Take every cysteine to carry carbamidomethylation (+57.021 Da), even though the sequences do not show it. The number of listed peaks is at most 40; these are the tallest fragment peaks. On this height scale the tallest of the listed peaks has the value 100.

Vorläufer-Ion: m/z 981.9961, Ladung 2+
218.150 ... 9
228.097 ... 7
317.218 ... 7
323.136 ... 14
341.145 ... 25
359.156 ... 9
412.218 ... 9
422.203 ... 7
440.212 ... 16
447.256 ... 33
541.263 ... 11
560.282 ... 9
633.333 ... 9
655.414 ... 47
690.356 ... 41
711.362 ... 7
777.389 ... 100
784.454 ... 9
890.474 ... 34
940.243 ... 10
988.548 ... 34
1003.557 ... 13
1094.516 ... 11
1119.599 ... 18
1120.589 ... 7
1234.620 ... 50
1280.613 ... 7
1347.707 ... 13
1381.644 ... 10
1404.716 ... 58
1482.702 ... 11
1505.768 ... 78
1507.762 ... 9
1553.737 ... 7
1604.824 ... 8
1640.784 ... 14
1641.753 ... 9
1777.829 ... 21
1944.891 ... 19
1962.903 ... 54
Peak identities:
m/z 218.150: y2
m/z 317.218: y3
m/z 655.414: y6
m/z 784.454: y7
m/z 988.548: y9
m/z 1119.599: y10
m/z 1234.620: y11
m/z 1347.707: y12
m/z 1404.716: y13
m/z 1505.768: y14
m/z 1604.824: y15
m/z 359.156: b4
m/z 341.145: b4-H2O
m/z 440.212: b5-H2O
m/z 541.263: b6-H2O
m/z 711.362: b8-H2O
Rank 1: EGATVTGLDMGFEPLQVAK (confidence 99%)
PTMs: none
Chemical formula: C86H139N21O29S
Share of listed intensity explained: 46%
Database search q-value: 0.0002
Order taken from the database: E1-T4, G11-F12, P14-Q16, A18-K19

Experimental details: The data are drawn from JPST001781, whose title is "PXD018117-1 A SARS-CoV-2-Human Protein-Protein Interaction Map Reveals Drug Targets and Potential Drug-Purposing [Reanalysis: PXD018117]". The peptides come from proteins digested with trypsin. Analysis was carried out on Q Exactive Plus.